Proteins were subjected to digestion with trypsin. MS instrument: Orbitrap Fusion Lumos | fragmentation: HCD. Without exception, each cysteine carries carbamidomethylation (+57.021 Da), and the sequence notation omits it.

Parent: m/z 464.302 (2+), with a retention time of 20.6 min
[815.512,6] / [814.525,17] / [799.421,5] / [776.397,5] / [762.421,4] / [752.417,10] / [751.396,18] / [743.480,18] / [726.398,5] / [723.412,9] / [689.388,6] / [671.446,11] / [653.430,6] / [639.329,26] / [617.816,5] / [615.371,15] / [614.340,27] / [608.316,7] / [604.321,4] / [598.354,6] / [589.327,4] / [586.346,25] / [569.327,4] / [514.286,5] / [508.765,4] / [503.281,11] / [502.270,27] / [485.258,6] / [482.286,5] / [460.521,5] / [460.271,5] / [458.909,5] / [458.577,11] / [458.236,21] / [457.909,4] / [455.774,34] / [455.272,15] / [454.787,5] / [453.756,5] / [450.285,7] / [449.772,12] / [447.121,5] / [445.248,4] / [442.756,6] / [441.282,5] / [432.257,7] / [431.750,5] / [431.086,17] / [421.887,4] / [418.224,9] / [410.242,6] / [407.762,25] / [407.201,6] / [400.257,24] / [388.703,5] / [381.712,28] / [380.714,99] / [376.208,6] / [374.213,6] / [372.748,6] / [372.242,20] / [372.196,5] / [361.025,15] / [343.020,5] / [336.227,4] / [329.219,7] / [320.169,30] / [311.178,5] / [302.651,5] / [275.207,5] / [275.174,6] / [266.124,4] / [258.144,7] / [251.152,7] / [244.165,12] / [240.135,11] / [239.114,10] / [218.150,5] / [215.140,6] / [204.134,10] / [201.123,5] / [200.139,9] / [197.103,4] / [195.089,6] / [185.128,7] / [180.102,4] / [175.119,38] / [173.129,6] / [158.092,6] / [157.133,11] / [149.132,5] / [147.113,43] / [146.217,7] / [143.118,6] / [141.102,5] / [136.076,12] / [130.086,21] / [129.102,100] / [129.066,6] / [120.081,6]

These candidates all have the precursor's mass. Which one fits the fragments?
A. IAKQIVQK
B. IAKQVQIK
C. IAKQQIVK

Select A (IAKQIVQK). Totals of matched b and y ions: 11 for A, 9 for B and 9 for C.

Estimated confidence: 98%
Explained peaks: 129.102 is y1-H2O | 147.113 is y1 | 407.762 is y7 2+ | 130.086 is y1-NH3 | 372.242 is y6 2+ | 743.480 is y6 | 814.525 is y7 | 615.371 is y5 | 244.165 is y4 2+ | 157.133 is a2 | 185.128 is b2 | 258.144 is y2-NH3 | 598.354 is y5-NH3 | 275.174 is y2 | 653.430 is b6 | 441.282 is b4
Likely co-fragmented peptide: RFGGPVHHQAQR/3 at m/z 463.91, with 175.119 is y1 | 374.213 is y3 | 502.270 is y4 | 614.340 is b6 | 639.329 is y5 | 751.396 is b7